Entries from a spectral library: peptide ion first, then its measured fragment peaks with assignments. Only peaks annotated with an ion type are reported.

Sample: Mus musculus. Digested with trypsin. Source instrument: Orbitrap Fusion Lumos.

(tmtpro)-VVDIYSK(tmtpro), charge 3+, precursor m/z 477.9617
[
[136.075,59] (Y immonium)
[215.102,1] (int VD)
[305.214,11] (tag ion)
[376.287,6] (a1)
[404.282,23] (b1)
[451.319,27] (y1)
[472.288,1] (precursor-17^3+)
[503.351,10] (b2)
[520.341,2] (y2-18)
[538.351,42] (y2)
[618.377,100] (b3)
[683.404,3] (y3-18)
[701.414,9] (y3)
[703.466,5] (a4)
[731.461,16] (b4)
]
Confidence: 0.98

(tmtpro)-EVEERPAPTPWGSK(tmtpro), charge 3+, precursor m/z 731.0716
[
[305.214,23] (tag ion)
[406.261,10] (a1)
[434.256,44] (b1)
[451.319,36] (y1)
[533.325,27] (b2)
[538.350,13] (y2)
[595.372,54] (y3)
[662.367,45] (b3)
[781.451,18] (y4)
[791.407,14] (b4)
[878.503,52] (y5)
[930.482,46] (b5-17)
[947.509,17] (b5)
[1076.603,18] (y7)
[1098.569,17] (b7-17)
[1400.794,11] (y10)
[1529.835,20] (y11)
[2191.194,100] (precursor)
]
Confidence: 0.99